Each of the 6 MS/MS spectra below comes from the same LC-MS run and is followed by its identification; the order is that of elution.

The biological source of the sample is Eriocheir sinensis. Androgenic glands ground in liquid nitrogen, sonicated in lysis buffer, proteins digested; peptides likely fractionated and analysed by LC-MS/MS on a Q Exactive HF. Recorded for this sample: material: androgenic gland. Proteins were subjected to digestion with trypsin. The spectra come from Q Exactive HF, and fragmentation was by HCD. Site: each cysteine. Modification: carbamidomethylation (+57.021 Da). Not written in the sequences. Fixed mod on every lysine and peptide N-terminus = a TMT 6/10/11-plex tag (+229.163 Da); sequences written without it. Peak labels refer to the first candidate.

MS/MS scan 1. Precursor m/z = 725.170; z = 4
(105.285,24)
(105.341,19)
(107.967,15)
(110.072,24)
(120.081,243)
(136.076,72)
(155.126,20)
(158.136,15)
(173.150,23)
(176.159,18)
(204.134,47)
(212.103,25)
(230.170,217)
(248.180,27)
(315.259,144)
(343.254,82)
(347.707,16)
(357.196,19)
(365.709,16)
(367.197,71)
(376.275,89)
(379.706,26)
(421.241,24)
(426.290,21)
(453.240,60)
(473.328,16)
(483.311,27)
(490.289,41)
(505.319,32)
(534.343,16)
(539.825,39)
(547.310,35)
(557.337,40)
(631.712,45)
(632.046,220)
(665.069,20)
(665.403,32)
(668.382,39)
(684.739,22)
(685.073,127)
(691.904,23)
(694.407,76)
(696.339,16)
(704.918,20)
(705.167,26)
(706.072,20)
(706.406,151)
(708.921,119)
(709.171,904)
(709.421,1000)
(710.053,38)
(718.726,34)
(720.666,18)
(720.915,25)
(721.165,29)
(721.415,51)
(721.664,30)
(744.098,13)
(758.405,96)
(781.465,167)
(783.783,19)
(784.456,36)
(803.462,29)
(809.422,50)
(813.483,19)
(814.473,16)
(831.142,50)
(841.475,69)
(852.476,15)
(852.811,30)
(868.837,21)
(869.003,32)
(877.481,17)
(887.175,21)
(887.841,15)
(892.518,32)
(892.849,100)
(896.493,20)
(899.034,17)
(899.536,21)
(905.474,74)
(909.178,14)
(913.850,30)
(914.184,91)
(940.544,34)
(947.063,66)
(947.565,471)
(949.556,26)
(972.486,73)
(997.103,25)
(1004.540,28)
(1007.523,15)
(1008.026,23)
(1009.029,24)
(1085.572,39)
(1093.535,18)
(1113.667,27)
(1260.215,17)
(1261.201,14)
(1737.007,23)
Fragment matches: [(376.28, "y1 +K"), (505.32, "y2 +E"), (668.38, "y3 +Y"), (781.47, "y4 +L"), (896.49, "y5 +D"), (691.90, "y7^2+ +KE"), (899.03, "y9^2+ +GK"), (947.57, "y10^2+ +P"), (632.05, "y10^3+"), (997.10, "y11^2+ +V"), (665.07, "y11^3+"), (784.46, "y14^3+ +PNF"), (803.46, "y15^3+ +G"), (852.48, "y16^3+ +M(ox)"), (343.25, "b1 +I"), (490.29, "b2 +M(ox)"), (547.31, "b3 +G"), (758.41, "b5 +PN"), (905.47, "b6 +F"), (1004.54, "b7 +V"), (706.41, "b13^3+"), (744.10, "b14^3+ +L"), (841.48, "b16^3+ +YE"), (1007.52, "y6-H2O"), (426.29, "b2-CH4SO"), (483.31, "b3-CH4SO"), (694.41, "b5-CH4SO"), (940.54, "b7-CH4SO"), (315.26, "a1"), (877.48, "a6"), (709.17, "precursor-CH4SO^4+"), (720.67, "precursor-H2O^4+"), (720.92, "precursor-NH3^4+"), (1113.67, "internal PGKKED"), (120.08, "imm. F"), (136.08, "imm. Y"), (230.17, "intact tag"), (665.40, "y11^3+ M+1"), (709.42, "precursor-CH4SO^4+ M+1"), (721.17, "precursor-NH3^4+ M+1"), (721.42, "precursor-NH3^4+ M+2"), (721.66, "precursor-NH3^4+ M+3"), (852.81, "y16^3+ M+1"), (899.54, "y9^2+ M+1")]
Best candidate: IM(ox)GPNFVPGKKEDLYEK (firm, 99%)
Mods: oxidation on M2 | Share of listed intensity explained: 72% | Source protein: Elongation factor 2 (EF2, I0CF14) | Neutral mass: 2896.651 Da

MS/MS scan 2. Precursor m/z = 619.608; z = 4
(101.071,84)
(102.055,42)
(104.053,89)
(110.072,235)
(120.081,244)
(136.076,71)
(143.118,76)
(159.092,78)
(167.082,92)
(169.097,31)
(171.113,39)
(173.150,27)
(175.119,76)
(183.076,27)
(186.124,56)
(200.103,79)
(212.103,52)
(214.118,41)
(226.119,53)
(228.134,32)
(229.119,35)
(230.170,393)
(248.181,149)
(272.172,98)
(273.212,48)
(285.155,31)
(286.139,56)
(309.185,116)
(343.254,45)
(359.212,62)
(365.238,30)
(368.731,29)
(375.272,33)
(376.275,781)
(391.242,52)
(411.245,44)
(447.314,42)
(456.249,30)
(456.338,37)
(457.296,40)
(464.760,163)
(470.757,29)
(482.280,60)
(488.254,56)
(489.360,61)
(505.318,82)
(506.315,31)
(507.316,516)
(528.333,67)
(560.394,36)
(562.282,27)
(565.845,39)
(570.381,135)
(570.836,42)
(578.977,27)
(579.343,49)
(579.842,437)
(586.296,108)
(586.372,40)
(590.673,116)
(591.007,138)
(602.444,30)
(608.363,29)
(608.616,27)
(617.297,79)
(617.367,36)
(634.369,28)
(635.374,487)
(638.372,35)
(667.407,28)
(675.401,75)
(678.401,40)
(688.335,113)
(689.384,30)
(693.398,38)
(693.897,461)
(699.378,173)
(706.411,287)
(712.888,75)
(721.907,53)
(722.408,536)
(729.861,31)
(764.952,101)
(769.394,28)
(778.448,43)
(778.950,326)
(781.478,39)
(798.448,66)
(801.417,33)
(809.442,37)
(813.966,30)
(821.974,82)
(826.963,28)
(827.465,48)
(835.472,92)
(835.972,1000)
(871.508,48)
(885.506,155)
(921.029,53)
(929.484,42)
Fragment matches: [(376.28, "y1 +K"), (507.32, "y2 +M"), (635.37, "y3 +Q"), (706.41, "y4 +A"), (359.21, "b1 +E"), (488.25, "b2 +E"), (617.30, "b3 +E"), (688.34, "b4 +A"), (801.42, "b5 +I"), (579.84, "b6^2+ +K"), (693.90, "b8^2+ +LD"), (722.41, "b9^2+ +G"), (778.95, "b10^2+ +L"), (835.97, "b11^2+ +N"), (885.51, "b12^2+ +V"), (921.03, "b13^2+ +A"), (617.37, "y3-H2O"), (689.38, "y4-NH3"), (570.84, "b6-H2O^2+"), (826.96, "b11-H2O^2+"), (827.47, "b11-NH3^2+"), (143.12, "internal GL-CO"), (171.11, "internal GL"), (186.12, "internal NV-CO"), (200.10, "internal AQ"), (214.12, "internal NV"), (228.13, "internal LN"), (229.12, "internal LD"), (285.16, "internal GLN"), (286.14, "internal LDG"), (586.37, "internal KLD"), (101.07, "imm. Q"), (102.06, "imm. E"), (104.05, "imm. M"), (230.17, "intact tag")]
Best candidate: EEEAIKLDGLNVAQMK (firm, 99%)
Mods: only the fixed ones | Share of listed intensity explained: 61% | Source protein: Heat shock protein 83 (HSP90, A0AAF0YZZ3) | Neutral mass: 2474.403 Da

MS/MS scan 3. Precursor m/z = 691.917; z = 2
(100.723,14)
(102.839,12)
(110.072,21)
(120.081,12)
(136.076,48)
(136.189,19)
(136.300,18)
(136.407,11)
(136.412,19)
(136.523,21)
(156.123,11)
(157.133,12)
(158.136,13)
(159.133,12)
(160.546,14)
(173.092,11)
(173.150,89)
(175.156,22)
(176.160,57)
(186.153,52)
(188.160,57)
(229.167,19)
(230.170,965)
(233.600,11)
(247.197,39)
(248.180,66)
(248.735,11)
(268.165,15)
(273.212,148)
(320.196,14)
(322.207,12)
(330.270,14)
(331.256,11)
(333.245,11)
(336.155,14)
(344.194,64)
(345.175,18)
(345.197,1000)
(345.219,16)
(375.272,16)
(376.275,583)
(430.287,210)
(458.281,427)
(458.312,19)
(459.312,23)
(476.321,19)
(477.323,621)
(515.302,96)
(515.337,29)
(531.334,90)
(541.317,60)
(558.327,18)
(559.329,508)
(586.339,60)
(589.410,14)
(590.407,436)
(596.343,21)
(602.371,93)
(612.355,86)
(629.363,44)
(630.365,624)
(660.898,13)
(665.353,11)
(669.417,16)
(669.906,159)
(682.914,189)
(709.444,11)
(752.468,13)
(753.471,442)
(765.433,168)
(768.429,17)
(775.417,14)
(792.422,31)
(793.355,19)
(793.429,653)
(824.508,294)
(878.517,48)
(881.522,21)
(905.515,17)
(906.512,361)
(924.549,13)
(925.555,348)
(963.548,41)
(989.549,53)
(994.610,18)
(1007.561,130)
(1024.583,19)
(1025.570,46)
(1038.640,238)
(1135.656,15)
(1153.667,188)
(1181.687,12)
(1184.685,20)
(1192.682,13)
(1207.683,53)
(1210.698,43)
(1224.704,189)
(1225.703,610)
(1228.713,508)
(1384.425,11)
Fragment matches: [(376.28, "y1 +K"), (477.32, "y2 +T"), (590.41, "y3 +L"), (753.47, "y4 +Y"), (824.51, "y5 +A"), (925.56, "y6 +T"), (1038.64, "y7 +L"), (345.20, "b1 +D"), (458.28, "b2 +L"), (559.33, "b3 +T"), (630.37, "b4 +A"), (793.43, "b5 +Y"), (906.51, "b6 +L"), (1007.56, "b7 +T"), (459.31, "y2-H2O"), (541.32, "b3-H2O"), (612.36, "b4-H2O"), (775.42, "b5-H2O"), (989.55, "b7-H2O"), (430.29, "a2"), (531.33, "a3"), (602.37, "a4"), (765.43, "a5"), (878.52, "a6"), (682.91, "precursor-H2O^2+"), (173.09, "internal TA"), (336.16, "internal TAY"), (136.08, "imm. Y"), (230.17, "intact tag")]
Best candidate: DLTAYLTK (firm, 98%)
Mods: only the fixed ones | Share of listed intensity explained: 72% | Source protein: Skeletal muscle actin 1 (ActSK1, A0A0B5J9E4) | Neutral mass: 1381.819 Da

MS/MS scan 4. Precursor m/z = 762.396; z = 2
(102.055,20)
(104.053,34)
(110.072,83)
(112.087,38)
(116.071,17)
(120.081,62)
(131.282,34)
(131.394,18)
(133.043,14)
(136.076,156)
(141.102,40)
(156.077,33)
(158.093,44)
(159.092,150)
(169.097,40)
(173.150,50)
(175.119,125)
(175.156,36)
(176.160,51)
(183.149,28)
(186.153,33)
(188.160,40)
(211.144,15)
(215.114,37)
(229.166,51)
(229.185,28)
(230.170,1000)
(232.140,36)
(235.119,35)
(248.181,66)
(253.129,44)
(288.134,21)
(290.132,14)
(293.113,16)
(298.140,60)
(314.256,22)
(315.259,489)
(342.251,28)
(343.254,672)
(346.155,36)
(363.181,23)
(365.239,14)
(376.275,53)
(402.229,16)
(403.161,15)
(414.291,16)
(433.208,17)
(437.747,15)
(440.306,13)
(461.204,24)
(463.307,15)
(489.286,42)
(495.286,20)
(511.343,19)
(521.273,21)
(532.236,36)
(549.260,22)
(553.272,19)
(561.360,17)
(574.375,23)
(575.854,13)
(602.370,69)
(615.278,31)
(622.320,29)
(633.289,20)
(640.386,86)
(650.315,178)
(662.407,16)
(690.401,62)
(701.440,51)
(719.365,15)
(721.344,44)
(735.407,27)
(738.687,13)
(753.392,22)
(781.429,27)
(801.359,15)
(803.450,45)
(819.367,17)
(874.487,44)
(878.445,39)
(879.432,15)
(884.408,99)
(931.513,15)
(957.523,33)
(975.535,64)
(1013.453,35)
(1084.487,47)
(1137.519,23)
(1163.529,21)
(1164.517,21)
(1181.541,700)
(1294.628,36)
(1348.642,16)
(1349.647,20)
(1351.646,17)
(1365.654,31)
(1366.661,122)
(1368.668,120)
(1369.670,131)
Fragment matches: [(175.12, "y1 +R"), (232.14, "y2 +G"), (363.18, "y3 +M"), (549.26, "y4 +W"), (721.34, "y6 +AT"), (884.41, "y7 +Y"), (1013.45, "y8 +E"), (1084.49, "y9 +A"), (1181.54, "y10 +P"), (343.25, "b1 +L"), (440.31, "b2 +P"), (511.34, "b3 +A"), (640.39, "b4 +E"), (803.45, "b5 +Y"), (874.49, "b6 +A"), (975.54, "b7 +T"), (158.09, "y1-NH3"), (215.11, "y2-NH3"), (346.16, "y3-NH3"), (532.24, "y4-NH3"), (1163.53, "y10-H2O"), (1164.52, "y10-NH3"), (957.52, "b7-H2O"), (315.26, "a1"), (753.39, "precursor-H2O^2+"), (141.10, "internal PA-CO"), (169.10, "internal PA"), (288.13, "internal TW"), (293.11, "internal EY"), (298.14, "internal PAE"), (461.20, "internal PAEY"), (633.29, "internal PAEYAT"), (102.06, "imm. E"), (104.05, "imm. M"), (112.09, "imm. R-NH3"), (136.08, "imm. Y"), (159.09, "imm. W"), (230.17, "intact tag")]
Best candidate: LPAEYATWMGR (firm, 99%)
Mods: only the fixed ones | Share of listed intensity explained: 66% | Source protein: Xaa-Pro dipeptidase (XPD, A0A6G9W693) | Neutral mass: 1522.777 Da

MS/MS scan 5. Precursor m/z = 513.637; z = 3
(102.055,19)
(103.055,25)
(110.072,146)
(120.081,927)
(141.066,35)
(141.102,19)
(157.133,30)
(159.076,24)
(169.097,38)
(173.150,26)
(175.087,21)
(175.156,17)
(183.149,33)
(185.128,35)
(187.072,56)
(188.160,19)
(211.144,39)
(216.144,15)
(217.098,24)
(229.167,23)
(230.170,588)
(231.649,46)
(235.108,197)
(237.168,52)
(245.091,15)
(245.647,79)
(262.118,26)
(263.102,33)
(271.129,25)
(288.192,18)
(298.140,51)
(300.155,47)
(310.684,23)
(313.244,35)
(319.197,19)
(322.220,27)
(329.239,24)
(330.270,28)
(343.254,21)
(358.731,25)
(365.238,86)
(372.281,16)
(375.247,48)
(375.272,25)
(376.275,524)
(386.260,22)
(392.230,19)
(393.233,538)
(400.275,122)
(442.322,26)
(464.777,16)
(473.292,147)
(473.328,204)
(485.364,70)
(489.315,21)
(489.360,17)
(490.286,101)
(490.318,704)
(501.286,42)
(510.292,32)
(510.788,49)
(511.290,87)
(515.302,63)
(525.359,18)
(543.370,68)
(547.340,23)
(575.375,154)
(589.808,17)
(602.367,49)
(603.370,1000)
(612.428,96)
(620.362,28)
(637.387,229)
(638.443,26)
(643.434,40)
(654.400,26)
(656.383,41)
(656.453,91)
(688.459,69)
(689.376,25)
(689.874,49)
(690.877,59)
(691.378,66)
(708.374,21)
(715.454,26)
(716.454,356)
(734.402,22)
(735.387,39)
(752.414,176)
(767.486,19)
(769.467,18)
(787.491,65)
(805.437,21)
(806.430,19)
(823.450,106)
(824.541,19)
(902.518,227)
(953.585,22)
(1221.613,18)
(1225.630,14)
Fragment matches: [(376.28, "y1 +K"), (490.32, "y2 +N"), (637.39, "y3 +F"), (319.20, "y3^2+"), (752.41, "y4 +D"), (823.45, "y5 +A"), (393.23, "b1 +Y"), (490.29, "b2 +P"), (603.37, "b3 +L"), (716.45, "b4 +L"), (787.49, "b5 +A"), (902.52, "b6 +D"), (473.29, "y2-NH3"), (620.36, "y3-NH3"), (310.68, "y3-NH3^2+"), (734.40, "y4-H2O"), (735.39, "y4-NH3"), (805.44, "y5-H2O"), (806.43, "y5-NH3"), (365.24, "a1"), (575.38, "a3"), (688.46, "a4"), (157.13, "internal LA-CO"), (159.08, "internal AD-CO"), (183.15, "internal PL-CO"), (185.13, "internal LA"), (187.07, "internal AD"), (211.14, "internal PL"), (235.11, "internal DF-CO"), (262.12, "internal FN"), (263.10, "internal DF"), (300.16, "internal LAD"), (510.29, "internal PLLAD"), (120.08, "imm. F"), (230.17, "intact tag")]
Best candidate: YPLLADFNK (firm, 99%)
Mods: only the fixed ones | Share of listed intensity explained: 72% | Source protein: thioredoxin-dependent peroxiredoxin (Prx3, A0A7G3S466) | Neutral mass: 1537.889 Da

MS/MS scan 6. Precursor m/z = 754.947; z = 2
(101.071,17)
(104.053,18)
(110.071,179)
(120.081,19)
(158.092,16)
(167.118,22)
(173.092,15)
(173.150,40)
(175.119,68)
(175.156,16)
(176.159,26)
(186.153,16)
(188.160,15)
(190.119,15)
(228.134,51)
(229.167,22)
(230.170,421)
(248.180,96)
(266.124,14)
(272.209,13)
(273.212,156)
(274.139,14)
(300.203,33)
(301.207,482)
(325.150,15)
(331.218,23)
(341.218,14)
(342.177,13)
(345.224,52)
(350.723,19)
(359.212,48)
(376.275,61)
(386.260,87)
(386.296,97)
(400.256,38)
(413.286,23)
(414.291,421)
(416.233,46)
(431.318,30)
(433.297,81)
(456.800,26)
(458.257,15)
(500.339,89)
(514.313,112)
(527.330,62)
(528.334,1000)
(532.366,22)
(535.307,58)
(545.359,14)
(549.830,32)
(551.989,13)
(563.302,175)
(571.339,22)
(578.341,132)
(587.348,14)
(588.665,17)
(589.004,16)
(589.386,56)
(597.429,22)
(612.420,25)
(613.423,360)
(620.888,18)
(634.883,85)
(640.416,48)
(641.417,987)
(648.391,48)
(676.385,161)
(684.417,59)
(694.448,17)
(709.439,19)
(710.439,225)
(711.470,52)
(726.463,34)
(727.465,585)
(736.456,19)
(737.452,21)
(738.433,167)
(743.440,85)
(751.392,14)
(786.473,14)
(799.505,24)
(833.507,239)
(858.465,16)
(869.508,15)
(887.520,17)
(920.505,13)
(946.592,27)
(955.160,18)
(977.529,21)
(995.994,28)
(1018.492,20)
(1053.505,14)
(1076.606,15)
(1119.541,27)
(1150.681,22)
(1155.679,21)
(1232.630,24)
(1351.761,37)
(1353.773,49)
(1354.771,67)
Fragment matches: [(376.28, "y1 +K"), (433.30, "y2 +G"), (532.37, "y3 +V"), (589.39, "y4 +G"), (736.46, "y5 +F"), (833.51, "y6 +P"), (946.59, "y7 +L"), (1150.68, "y9 +GF"), (359.21, "b1 +E"), (416.23, "b2 +G"), (563.30, "b3 +F"), (676.39, "b4 +L"), (920.51, "b6 +PF"), (977.53, "b7 +G"), (1076.61, "b8 +V"), (331.22, "a1"), (535.31, "a3"), (648.39, "a4"), (120.08, "imm. F"), (230.17, "intact tag")]
Best candidate: EGFLPFGVGK (good, 90%)
Mods: only the fixed ones | Share of listed intensity explained: 19% | Source protein: Cytochrome P450 CYP2 (A0A0K2CTL6) | Neutral mass: 1507.879 Da